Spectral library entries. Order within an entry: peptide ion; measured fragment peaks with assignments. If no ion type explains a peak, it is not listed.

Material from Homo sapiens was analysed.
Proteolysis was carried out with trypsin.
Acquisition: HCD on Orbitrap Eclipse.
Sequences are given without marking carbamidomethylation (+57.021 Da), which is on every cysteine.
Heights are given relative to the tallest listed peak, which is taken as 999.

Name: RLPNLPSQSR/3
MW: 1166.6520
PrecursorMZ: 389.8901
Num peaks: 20
157.11 21 y(1)-18
158.09 23 y(1)-17
175.12 147 y(1)
185.09 15 int. PS
212.10 43 int. PN
242.20 18 a(2)
262.15 36 y(2)
270.19 185 b(2)
287.65 198 y(5)^2
313.15 27 int. PSQ
453.29 166 a(4)
464.26 35 b(4)-17
477.24 326 y(4)
481.29 999 b(4)
556.28 127 y(5)-18
566.38 235 a(5)
574.29 819 y(5)
577.35 28 b(5)-17
594.37 106 b(5)
687.38 16 y(6)
Estimated confidence: confident, 99%

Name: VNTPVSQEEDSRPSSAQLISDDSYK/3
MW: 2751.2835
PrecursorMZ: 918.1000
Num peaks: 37
129.10 113 y(1)-18
130.09 62 y(1)-17
136.08 102 Imm-Y
147.11 139 y(1)
186.12 96 a(2)
197.09 196 b(2)-17
214.12 999 b(2)
280.16 105 int. TPV-18
284.16 107 int. PVS
297.15 103 b(3)-18
298.14 96 b(3)-17
298.18 52 int. TPV
310.18 74 y(2)
315.17 370 b(3)
397.21 217 y(3)
412.22 59 b(4)
414.20 91 y(7)^2
493.27 58 b(5)-18
512.23 237 y(4)
714.29 404 y(6)
813.38 155 y(22)^3
827.40 395 y(15)^2
827.90 517 y(15)^2+i
912.42 69 p-17^3
940.47 133 y(8)
949.44 118 y(17)^2
949.95 206 y(17)^2+i
1013.96 150 y(18)^2
1069.49 150 y(19)-17^2
1077.99 90 y(19)^2
1112.49 84 y(20)-18^2
1113.00 135 y(20)-17^2
1121.52 501 y(20)^2
1171.04 130 y(21)^2
1211.07 133 y(22)-17^2
1219.57 300 y(22)^2
1410.69 87 y(13)
Estimated confidence: confident, 99%

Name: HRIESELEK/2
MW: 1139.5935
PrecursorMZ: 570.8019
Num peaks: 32
129.10 509 y(1)-18
130.09 361 y(1)-17
147.11 576 y(1)
215.14 27 int. IE-28
243.13 39 int. IE
258.14 374 y(2)-18
276.15 269 y(2)
277.14 112 b(2)-17
294.17 84 b(2)
312.17 27 b(5)^2
376.69 426 b(6)^2
389.24 160 y(3)
424.23 30 y(7)^2
433.23 235 b(7)^2
497.75 290 b(8)^2
536.29 140 b(4)
561.80 246 p-18^2
562.29 291 p-17^2
605.31 109 y(5)
606.30 27 b(5)-17
623.32 39 b(5)
724.37 160 a(6)
734.35 35 y(6)
735.34 52 b(6)-17
752.37 981 b(6)
837.45 284 a(7)
847.43 144 y(7)
865.45 718 b(7)
966.50 320 a(8)
977.46 43 b(8)-17
994.49 999 b(8)
1003.55 42 y(8)
Estimated confidence: confident, 99%

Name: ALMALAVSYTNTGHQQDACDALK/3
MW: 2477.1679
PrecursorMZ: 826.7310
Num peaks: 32
129.10 337 y(1)-18
130.09 117 y(1)-17
133.04 150 Imm-C(cam)
136.08 999 Imm-Y
147.11 149 y(1)
157.13 297 a(2)
171.11 101 int. AV
175.09 77 int. MA-28
185.13 481 b(2)
203.08 115 int. MA
256.16 202 int. ALA
316.17 475 b(3)
387.21 332 b(4)
500.29 127 b(5)
677.32 105 y(6)
779.84 115 y(14)^2
792.35 101 y(7)
861.38 97 y(15)^2
892.42 113 b(17)-18^2
896.39 151 y(16)-17^2
904.89 433 y(16)^2
920.41 187 y(8)
954.43 350 y(17)^2
981.43 128 y(18)-17^2
989.94 332 y(18)^2
1046.49 304 y(19)^2
1048.48 122 y(9)
1073.49 430 y(20)-17^2
1074.48 516 b(20)^2
1242.55 162 y(11)
1343.61 128 y(12)
1558.70 120 y(14)
Estimated confidence: confident, 99%

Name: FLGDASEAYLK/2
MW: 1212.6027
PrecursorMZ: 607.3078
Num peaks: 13
120.08 999 Imm-F
129.10 366 y(1)-18
130.09 68 y(1)-17
136.08 120 Imm-Y
147.11 150 y(1)
233.16 650 a(2)
261.16 134 b(2)
423.26 78 y(3)
494.30 75 y(4)
781.42 140 y(7)
896.43 87 y(8)
953.45 738 y(9)
1066.53 106 y(10)
Estimated confidence: confident, 99%